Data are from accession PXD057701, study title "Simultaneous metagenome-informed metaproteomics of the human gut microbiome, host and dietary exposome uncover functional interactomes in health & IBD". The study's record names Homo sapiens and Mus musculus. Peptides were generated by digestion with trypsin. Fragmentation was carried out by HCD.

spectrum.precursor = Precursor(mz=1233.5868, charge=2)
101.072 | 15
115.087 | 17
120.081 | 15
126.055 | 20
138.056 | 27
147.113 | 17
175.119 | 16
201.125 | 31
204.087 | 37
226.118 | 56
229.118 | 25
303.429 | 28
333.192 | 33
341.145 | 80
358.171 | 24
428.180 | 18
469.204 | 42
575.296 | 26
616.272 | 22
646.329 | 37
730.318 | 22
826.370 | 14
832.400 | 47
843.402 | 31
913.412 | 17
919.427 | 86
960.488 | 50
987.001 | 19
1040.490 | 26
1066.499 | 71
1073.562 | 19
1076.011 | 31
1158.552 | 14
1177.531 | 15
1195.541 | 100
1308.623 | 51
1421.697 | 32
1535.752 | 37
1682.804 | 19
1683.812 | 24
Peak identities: y1 at 147.113; y2 at 333.192; y4 at 575.296; y5 at 646.329; y7 at 832.400; y8 at 919.427; y9 at 1066.499; y10 at 1195.541; y11 at 1308.623; y12 at 1421.697; y13 at 1535.752; y14 at 1682.804; y18²⁺ at 1076.011; b2 at 229.118; b10 at 1158.552; y10-H2O at 1177.531; b8-H2O at 913.412; a2 at 201.125; int(PQ) at 226.118; int(PQD) at 341.145; int(SPQD) at 428.180; int(PQDQ) at 469.204; int(PQDQF) at 616.272; int(PQDQFN) at 730.318; immonium Q at 101.072; immonium F at 120.081; y14 isotope at 1683.812
Proposed sequence: DLSPQDQFNLIEFSGEANQWK (confidence 0.99)
Mods: none | Formula: C110H160N28O37 | Theoretical neutral mass: 2465.1499 Da | Cleavages seen: 14 of 20 | Protein: Inter alpha-trypsin inhibitor, heavy chain 4 (Itih4, A6X935) | Location: 303-323 | Measured neutral mass: 2465.159 Da | Residues whose order the peaks leave open: D1-L2, P4-Q7, G15-E16, N18-Q19